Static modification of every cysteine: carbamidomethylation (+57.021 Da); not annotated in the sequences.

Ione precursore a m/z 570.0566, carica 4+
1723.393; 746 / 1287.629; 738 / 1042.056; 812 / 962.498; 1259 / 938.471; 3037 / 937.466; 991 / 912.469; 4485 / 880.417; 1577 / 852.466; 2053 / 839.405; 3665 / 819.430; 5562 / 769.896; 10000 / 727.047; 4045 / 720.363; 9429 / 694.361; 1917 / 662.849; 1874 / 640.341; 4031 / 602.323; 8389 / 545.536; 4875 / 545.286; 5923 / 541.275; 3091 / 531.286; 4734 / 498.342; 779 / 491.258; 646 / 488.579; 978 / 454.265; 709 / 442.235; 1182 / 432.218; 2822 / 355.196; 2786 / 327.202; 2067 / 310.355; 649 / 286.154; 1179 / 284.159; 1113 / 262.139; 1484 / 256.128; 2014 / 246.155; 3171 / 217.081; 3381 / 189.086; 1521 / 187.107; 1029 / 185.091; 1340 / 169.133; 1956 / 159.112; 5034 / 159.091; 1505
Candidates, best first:
  VPSAVWVVDTNKEHIAVGEAR, probability 99%
Molecular formula: C101H161N29O31; Precursor error: +2.6 ppm; Bond coverage: 15 of 20; Protein's organism: Mycolicibacterium smegmatis; Neutral mass: 2276.197 Da; Order not shown by the fragments: T10-K12, H14-I15, G18-E19, A20-R21
Peak annotations: 246.155 y2 +AR | 432.218 y4 +GE | 531.286 y5 +V | 602.323 y6 +A | 852.466 y8 +HI | 491.258 y9++ +E | 662.849 y12++ +TNK | 442.235 y12+++ | 720.363 y13++ +D | 769.896 y14++ +V | 819.430 y15++ +V | 912.469 y16++ +W | 694.361 y19+++ +SAV | 545.286 y20++++ +P | 284.159 b3 +VPS | 355.196 b4 +A | 454.265 b5 +V | 640.341 b6 +W | 169.133 a2 | 327.202 a4 | 185.091 internal PS | 189.086 internal DT-CO | 217.081 internal DT | 256.128 internal PSA | 286.154 internal VW | 541.275 internal PSAVW | 159.091 immonium W | 545.536 y20++++ iso1

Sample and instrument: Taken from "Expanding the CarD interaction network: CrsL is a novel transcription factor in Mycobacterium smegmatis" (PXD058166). Taxon: Mycolicibacterium smegmatis. Conditions of this sample: material: cells; genotype: ApeB-FLAG; treatment: anhydrotetracycline induction; dose: 10 ng/mL anhydrotetracycline; time: stationary phase (24 h); medium: Middlebrook 7H9 with 0.2% glycerol and 0.05% Tween 80; extract: anti-FLAG immunoprecipitation eluate. Proteins were proteolysed with trypsin. MS/MS on Orbitrap Fusion Lumos, fragmentation by HCD.